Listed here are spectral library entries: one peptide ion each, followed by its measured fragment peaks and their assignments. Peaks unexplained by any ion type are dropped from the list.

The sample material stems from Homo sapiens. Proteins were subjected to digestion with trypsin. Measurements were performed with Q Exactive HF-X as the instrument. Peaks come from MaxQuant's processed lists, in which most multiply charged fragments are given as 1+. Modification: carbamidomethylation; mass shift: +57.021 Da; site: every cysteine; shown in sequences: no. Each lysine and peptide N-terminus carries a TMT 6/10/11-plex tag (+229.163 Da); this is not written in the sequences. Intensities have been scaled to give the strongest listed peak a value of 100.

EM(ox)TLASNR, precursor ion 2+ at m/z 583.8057
- 112.087   18 (imm R-NH3)
- 158.093   24 (y1-NH3)
- 175.119   95 (y1)
- 230.170   79 (intact tag)
- 272.136   21 (y2-NH3)
- 331.218   69 (a1)
- 359.168   9 (y3-NH3)
- 359.213   35 (b1)
- 560.315   61 (y5)
- 607.298   10 (b3)
- 644.337   15 (y6-NH3)
- 656.383   36 (b4-CH4SO)
- 661.364   20 (y6)
- 720.380   9 (b4)
- 727.419   34 (b5-CH4SO)
- 744.401   39 (y7-CH4SO)
- 814.454   16 (b6-CH4SO)
- 1166.604   100 (p)
Chance of being right: 99%